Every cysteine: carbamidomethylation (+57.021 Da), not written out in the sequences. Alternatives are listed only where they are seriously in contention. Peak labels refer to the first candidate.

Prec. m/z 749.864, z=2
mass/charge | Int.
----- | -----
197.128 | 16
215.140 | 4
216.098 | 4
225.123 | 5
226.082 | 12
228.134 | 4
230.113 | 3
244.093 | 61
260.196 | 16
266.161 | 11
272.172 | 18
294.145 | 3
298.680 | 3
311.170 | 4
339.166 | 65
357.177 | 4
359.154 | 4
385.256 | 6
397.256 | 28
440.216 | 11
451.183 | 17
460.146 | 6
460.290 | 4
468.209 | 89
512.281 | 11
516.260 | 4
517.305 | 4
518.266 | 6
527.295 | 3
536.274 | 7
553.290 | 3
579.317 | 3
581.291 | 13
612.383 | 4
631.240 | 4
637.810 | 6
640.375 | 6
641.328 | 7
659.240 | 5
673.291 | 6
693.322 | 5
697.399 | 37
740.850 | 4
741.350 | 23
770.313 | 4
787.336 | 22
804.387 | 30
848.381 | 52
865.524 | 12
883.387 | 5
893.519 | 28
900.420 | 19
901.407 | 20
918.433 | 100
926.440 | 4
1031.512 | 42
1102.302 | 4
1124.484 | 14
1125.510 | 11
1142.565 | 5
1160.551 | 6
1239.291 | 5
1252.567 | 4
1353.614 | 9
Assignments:
260.196 → y2 +KL
397.256 → y3 +H
512.281 → y4 +D
641.328 → y5 +E
804.387 → y6 +Y
918.433 → y7 +N
1031.512 → y8 +I
516.260 → y8^2
1160.551 → y9 +E
637.810 → y10^2 +N
225.123 → b2 +[-17.0265]-QL
339.166 → b3 +N
468.209 → b4 +E
581.291 → b5 +I
900.420 → y7-18
901.407 → y7-17
451.183 → b4-17
197.128 → a2
311.170 → a3
440.216 → a4
740.850 → p-18^2
741.350 → p-17^2
216.098 → internal NE-28
226.082 → internal NE-18
228.134 → internal LN
244.093 → internal NE
266.161 → internal HK
357.177 → internal LNE
Best match: [-17.0265]-QLNEINYEDHKL
Confidence in the match: secure, 99%
Calculated monoisotopic mass: 1497.7100 Da; Intensity explained: 66%; Bonds covered: 9 of 11; Protein match: Complement factor B (CFB, P00751); Taxon: Homo sapiens; Stretches of unproven order: Q1-L2, K11-L12

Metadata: Origin (species): Homo sapiens. Recorded for this sample: material: cerebrospinal fluid microvesicles. Fragmentation | HCD.